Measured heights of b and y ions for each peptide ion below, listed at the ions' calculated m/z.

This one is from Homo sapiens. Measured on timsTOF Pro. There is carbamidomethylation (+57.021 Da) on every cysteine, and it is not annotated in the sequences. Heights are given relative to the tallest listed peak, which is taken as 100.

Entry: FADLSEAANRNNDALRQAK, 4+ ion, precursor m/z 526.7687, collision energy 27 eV
<pre>
334.140 / 22 = b3
343.719 / 30 = y6 2+
346.208 / 40 = y3
502.310 / 56 = y4
593.326 / 49 = y10 2+
615.394 / 11 = y5
650.347 / 48 = y11 2+
685.866 / 35 = y12 2+
686.431 / 17 = y6
721.385 / 30 = y13 2+
785.906 / 40 = y14 2+
801.458 / 35 = y7
829.422 / 100 = y15 2+
885.964 / 33 = y16 2+
943.477 / 27 = y17 2+
943.959 / 43 = b17 2+
1185.645 / 43 = y10
</pre>

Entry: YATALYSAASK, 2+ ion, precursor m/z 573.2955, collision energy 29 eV
<pre>
235.108 / 45 = b2
305.182 / 88 = y3
336.155 / 72 = b3
376.219 / 32 = y4
407.193 / 65 = b4
463.251 / 95 = y5
520.277 / 29 = b5
626.314 / 51 = y6
683.340 / 70 = b6
739.398 / 100 = y7
810.436 / 99 = y8
911.483 / 79 = y9
982.520 / 81 = y10
</pre>

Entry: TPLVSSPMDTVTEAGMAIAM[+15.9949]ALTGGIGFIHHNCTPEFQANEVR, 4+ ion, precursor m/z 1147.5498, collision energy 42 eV
<pre>
312.192 / 53 = b3
411.260 / 65 = b4
498.292 / 38 = b5
517.273 / 59 = y4
585.324 / 50 = b6
682.377 / 37 = b7
928.444 / 47 = b9
1028.476 / 100 = y17 2+
1029.492 / 37 = b10
1113.529 / 64 = y19 2+
1192.564 / 38 = y21 2+
1358.651 / 40 = b13
</pre>

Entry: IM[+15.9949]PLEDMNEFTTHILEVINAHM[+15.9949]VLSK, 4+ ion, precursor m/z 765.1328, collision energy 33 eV
<pre>
730.392 / 52 = y6
860.974 / 96 = y15 2+
915.472 / 56 = y8
965.950 / 100 = b16 2+
985.032 / 85 = y17 2+
1294.130 / 61 = y22 2+
</pre>

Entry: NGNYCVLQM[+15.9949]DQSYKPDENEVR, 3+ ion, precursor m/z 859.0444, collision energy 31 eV
<pre>
274.187 / 28 = y2
286.115 / 28 = b3
449.178 / 22 = b4
575.280 / 26 = y9 2+
609.209 / 22 = b5
708.277 / 15 = b6
740.339 / 41 = y12 2+
813.857 / 23 = y13 2+
821.361 / 50 = b7
858.395 / 21 = y7
859.369 / 100 = b14 2+
877.886 / 38 = y14 2+
934.428 / 41 = y15 2+
949.420 / 26 = b8
983.962 / 26 = y16 2+
986.490 / 15 = y8
1063.978 / 34 = y17 2+
1145.509 / 41 = y18 2+
</pre>